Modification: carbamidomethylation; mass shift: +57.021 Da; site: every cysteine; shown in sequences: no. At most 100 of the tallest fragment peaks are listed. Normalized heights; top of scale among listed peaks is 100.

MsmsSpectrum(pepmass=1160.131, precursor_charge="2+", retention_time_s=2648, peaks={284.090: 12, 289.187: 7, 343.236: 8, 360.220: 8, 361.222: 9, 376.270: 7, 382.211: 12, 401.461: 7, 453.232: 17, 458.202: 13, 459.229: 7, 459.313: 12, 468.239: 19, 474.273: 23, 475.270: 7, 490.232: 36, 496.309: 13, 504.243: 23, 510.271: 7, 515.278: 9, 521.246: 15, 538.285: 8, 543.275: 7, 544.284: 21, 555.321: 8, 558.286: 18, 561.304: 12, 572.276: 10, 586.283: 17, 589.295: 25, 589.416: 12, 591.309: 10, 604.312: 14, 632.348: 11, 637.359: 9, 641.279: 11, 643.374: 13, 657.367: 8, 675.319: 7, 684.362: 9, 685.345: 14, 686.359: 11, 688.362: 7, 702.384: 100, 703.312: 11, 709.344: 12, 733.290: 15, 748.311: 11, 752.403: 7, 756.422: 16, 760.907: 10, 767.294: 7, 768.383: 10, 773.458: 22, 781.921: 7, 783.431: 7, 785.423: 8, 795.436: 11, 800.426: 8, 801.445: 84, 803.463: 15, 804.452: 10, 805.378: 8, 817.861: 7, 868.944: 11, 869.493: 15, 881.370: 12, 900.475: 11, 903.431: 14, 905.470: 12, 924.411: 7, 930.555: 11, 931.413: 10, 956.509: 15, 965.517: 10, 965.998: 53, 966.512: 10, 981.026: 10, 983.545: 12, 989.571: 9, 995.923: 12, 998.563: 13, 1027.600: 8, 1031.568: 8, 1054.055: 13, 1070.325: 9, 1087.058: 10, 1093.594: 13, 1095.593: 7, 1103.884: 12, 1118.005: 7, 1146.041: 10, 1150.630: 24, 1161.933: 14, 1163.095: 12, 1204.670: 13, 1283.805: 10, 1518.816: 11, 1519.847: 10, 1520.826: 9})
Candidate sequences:
1. VLFNEVVPEAAGYINDVLTKK, 90%
Formula: C107H171N25O32; Backbone bonds with an ion: 6 of 20; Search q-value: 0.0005; Protein: DNA-directed RNA polymerase subunit beta' (rpoC, A0A444W0W1); Location: 620-640; Measured neutral mass: 2318.247 Da
Ions assigned: int LTK at 343.24, b4 at 474.27, int FNEV at 490.23, int LFNE at 504.24, b5-17 at 586.28, b6-18 at 684.36, b6-17 at 685.35, b6 at 702.38, a7 at 773.46, b7-18 at 783.43, y15-18^2 at 800.43, b7 at 801.45, y8 at 930.56, y19^2 at 1054.06, y10 at 1150.63, y11-17 at 1204.67, y14 at 1518.82

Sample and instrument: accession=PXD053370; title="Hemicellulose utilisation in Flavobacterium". Organism(s): Flavobacterium sp. F52. Conditions of this sample: material: whole cells; medium: minimal A medium with glucose. Digestion of the proteins employed trypsin. Measured on Orbitrap Fusion.